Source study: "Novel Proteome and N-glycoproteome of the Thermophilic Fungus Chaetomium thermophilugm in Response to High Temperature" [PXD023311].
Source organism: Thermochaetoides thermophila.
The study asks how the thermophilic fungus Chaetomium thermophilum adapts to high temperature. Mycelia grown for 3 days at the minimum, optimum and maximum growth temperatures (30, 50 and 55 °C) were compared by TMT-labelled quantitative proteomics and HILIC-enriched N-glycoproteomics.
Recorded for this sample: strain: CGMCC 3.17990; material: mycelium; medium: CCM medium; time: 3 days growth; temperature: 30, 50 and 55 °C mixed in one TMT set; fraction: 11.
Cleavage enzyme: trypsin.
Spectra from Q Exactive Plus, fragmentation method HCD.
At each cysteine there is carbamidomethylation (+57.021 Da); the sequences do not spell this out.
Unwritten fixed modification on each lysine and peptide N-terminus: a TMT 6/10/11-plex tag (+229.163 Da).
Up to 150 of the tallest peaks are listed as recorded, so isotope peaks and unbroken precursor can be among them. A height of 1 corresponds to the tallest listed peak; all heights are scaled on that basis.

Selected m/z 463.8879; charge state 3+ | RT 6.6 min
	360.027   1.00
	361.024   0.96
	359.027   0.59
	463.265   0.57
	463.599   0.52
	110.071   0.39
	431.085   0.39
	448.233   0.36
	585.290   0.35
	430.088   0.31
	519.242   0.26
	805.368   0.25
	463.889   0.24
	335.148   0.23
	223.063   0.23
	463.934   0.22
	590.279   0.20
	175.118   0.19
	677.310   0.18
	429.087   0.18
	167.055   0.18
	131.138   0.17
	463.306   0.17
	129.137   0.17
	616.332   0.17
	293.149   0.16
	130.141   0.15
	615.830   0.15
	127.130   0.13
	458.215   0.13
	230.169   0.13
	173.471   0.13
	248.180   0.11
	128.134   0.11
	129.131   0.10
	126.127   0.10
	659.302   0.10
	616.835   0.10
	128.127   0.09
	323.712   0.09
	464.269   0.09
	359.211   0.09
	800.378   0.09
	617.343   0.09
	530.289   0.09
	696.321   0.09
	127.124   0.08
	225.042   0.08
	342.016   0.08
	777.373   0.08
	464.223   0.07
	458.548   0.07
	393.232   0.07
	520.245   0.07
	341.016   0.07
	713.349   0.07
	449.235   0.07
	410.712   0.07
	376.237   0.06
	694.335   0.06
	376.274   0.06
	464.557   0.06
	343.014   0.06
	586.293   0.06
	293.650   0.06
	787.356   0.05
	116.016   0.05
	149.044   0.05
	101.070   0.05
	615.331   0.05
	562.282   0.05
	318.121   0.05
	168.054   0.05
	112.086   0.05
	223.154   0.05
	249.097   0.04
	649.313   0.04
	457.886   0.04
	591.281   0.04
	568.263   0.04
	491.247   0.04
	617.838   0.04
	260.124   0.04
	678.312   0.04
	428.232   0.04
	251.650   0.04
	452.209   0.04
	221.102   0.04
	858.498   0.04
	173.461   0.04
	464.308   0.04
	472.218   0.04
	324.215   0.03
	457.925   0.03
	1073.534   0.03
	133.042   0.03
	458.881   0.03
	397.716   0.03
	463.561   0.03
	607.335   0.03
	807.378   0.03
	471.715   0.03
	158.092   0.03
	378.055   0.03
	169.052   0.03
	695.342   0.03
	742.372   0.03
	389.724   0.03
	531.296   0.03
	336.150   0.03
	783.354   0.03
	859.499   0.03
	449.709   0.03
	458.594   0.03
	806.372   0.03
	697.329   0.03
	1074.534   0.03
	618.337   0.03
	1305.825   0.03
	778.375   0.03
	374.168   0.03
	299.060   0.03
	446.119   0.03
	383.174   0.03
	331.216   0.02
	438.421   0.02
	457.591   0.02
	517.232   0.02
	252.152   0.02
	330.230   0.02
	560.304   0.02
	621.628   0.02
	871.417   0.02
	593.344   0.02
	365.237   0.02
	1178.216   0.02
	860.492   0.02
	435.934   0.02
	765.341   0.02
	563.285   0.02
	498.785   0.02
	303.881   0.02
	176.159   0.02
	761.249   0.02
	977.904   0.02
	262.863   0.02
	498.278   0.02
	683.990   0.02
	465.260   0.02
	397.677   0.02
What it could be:
1. ECASQHICR (0.99)
Chemical formula: C52[13C]4H93N18[15N]O18S2
Monoisotopic mass: 1388.6492 Da
Share of listed intensity explained: 41%
Bond coverage: 8 of 8
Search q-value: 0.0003
Protein's organism: Chaetomium thermophilum
Neutral mass: 1388.642 Da
Matched peaks:
m/z 110.071: immonium H
m/z 448.233: y3+
m/z 585.290: y4+
m/z 519.242: b2+
m/z 805.368: b5+
m/z 463.889: parent+++
m/z 335.148: y2+
m/z 590.279: b3+
m/z 175.118: y1+
m/z 677.310: b4+
m/z 131.138: reporter
m/z 129.137: reporter
m/z 293.149: y4++
m/z 130.141: reporter
m/z 127.130: reporter
m/z 458.215: parent-NH3+++
m/z 230.169: whole tag
m/z 128.134: reporter
m/z 129.131: reporter
m/z 126.127: reporter
m/z 659.302: b4-H2O+
m/z 128.127: reporter
m/z 359.211: b1+
m/z 800.378: y6+
m/z 696.321: y5-NH3+
m/z 127.124: reporter
m/z 777.373: a5+
m/z 464.223: parent+++ iso1
m/z 458.548: parent-NH3+++ iso1
m/z 520.245: b2+ iso1
m/z 713.349: y5+
m/z 449.235: y3+ iso1
m/z 464.557: parent+++ iso2
m/z 586.293: y4+ iso1
m/z 293.650: y4++ iso1
m/z 787.356: b5-H2O+
m/z 101.070: immonium Q
m/z 562.282: a3+
m/z 318.121: y2-NH3+
m/z 112.086: immonium R-NH3
m/z 649.313: a4+
m/z 457.886: parent-H2O+++
m/z 591.281: b3+ iso1
m/z 568.263: y4-NH3+
m/z 491.247: a2+
m/z 678.312: b4+ iso1
m/z 472.218: b6++ iso1
m/z 133.042: immonium C(cam)
m/z 458.881: parent-NH3+++ iso2
m/z 471.715: b6++
m/z 158.092: y1-NH3+
m/z 336.150: y2+ iso1
m/z 783.354: y6-NH3+
m/z 806.372: b5+ iso1
m/z 697.329: y5-NH3+ iso1
m/z 778.375: a5+ iso1
m/z 331.216: a1+
m/z 871.417: y7+
m/z 563.285: a3+ iso1